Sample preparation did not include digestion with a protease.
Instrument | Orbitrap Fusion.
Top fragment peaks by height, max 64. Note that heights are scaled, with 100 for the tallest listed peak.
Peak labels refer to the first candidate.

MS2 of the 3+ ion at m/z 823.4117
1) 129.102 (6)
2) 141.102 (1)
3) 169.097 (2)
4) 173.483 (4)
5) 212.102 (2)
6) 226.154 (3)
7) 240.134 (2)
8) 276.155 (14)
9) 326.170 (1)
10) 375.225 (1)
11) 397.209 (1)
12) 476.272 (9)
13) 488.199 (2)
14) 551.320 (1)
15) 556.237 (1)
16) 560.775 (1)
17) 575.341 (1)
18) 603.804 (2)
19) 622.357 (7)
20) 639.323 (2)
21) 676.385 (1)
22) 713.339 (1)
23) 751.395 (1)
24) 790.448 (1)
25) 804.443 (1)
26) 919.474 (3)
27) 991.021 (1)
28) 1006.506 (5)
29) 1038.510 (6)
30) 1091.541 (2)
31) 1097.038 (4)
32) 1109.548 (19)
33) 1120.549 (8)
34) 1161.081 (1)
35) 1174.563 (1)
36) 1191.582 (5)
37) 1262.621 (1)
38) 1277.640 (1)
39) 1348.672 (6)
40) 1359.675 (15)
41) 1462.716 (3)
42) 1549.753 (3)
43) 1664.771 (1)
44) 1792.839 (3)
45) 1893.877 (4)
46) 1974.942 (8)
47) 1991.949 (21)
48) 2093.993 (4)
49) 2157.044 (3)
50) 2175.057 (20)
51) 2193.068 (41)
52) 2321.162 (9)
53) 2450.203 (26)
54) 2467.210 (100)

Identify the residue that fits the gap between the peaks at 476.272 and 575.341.
Observed 99.069, residue mass 99.068, matched to valine (V).

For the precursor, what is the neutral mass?
The calculation (m/z − 1.00728) × 3 returns 2467.213 Da.

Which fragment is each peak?
y2	276.16
y3	375.23
y4	476.27
y5	575.34
y6	676.39
y7	804.44
y8	919.47
y9	1006.51
y10	1120.55
y10 2+	560.78
y11	1191.58
y12	1262.62
y13	1359.68
y19 2+	991.02
b5	488.20
b7	713.34
b10	1038.51
b11	1109.55
b12 2+	603.80
b13	1277.64
b13 2+	639.32
b14	1348.67
b15	1462.72
b16	1549.75
b17	1664.77
b18	1792.84
b19	1893.88
b21	2093.99
b22	2193.07
b22 2+	1097.04
b23	2321.16
b23 2+	1161.08
y11-NH3	1174.56
b3-H2O	212.10
b11-H2O	1091.54
b20-H2O	1974.94
b22-H2O	2175.06
int AP-CO	141.10
int AP	169.10
int PK	226.15
int APA	240.13
int PVE	326.17
int PVEA	397.21
int PKPVE	551.32
int PAANSD	556.24
int PKPVEA	622.36

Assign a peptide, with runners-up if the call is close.
* ASAEEPKPVEAPAANSDQTVTVKE | 99%

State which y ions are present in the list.
y2, y3, y4, y5, y6, y7, y8, y9, y10, y11, y12, y13 and y19.